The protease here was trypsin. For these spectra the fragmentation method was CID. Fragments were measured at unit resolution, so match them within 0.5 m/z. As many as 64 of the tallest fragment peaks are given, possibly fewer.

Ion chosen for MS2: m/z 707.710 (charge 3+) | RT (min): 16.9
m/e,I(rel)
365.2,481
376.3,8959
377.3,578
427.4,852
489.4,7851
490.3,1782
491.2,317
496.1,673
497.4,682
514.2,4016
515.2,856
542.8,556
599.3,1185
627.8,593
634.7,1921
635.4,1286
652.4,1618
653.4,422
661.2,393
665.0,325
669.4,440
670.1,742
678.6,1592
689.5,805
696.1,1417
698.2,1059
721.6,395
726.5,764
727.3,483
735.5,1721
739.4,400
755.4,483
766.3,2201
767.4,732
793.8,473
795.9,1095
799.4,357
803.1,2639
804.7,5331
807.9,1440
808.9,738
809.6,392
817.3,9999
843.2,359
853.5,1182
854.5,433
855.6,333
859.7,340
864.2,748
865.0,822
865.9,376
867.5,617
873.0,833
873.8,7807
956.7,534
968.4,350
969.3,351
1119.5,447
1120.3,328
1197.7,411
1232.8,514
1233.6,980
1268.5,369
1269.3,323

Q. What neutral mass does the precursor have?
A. A neutral mass of 2120.108 Da follows from (m/z − 1.00728) × 3.

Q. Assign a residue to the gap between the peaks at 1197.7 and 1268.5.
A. The spacing comes out at 70.8. That corresponds to alanine (A), residue mass 71.0.

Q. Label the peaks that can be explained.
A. 376.3 y1; 377.3 y1 M+1; 427.4 y6^2+; 489.4 y2; 490.3 y2 M+1; 514.2 b5; 515.2 b5 M+1; 599.3 b12^2+; 627.8 y11^2+; 634.7 b13^2+; 652.4 y3; 653.4 y3 M+1; 669.4 b14-18^2+; 678.6 b14^2+; 735.5 b16^2+; 739.4 b7; 766.3 y5; 767.4 y5 M+1; 795.9 y14-17^2+ or y14-18^2+; 804.7 y14^2+; 807.9 b17-18^2+; 817.3 b17^2+; 853.5 y6; 854.5 y6 M+1; 867.5 b8; 873.8 b18^2+; 968.4 b9; 1197.7 b12; 1268.5 b13

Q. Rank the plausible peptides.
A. {"ITNGQPQQTTGAASGGYIK[TMT6plex]": "99%"}

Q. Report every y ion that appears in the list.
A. y1, y2, y3, y5, y6, y11 and y14.

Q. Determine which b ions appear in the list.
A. b5, b7, b8, b9, b12, b13, b14, b16, b17 and b18.